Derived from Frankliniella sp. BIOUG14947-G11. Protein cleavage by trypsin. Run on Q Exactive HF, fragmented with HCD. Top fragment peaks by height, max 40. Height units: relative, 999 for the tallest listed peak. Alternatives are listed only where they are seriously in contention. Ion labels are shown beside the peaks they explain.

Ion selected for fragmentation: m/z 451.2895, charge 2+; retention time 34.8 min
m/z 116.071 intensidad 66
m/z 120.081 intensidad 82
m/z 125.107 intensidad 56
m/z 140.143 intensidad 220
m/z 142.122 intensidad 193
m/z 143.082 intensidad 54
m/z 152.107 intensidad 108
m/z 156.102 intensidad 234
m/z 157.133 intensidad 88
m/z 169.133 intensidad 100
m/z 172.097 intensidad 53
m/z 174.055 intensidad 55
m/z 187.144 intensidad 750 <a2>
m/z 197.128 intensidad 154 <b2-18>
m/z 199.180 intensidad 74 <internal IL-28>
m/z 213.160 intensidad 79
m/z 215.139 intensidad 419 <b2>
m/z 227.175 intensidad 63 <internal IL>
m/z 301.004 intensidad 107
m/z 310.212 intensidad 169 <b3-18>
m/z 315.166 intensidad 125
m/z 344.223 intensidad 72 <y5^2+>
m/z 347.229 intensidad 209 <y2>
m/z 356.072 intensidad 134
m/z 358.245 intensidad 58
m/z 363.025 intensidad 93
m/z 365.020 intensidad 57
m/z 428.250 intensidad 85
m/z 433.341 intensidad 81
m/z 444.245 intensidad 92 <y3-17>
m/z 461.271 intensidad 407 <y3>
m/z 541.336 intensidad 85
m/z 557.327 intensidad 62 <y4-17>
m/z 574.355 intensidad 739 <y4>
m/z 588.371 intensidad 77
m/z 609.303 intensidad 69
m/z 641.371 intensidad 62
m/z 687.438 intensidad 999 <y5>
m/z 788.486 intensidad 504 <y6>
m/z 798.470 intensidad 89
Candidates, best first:
  LTILNKK[+72.0211]: 80%
  LTILNK[+72.0211]K: 10%
Observed mass: 900.564 Da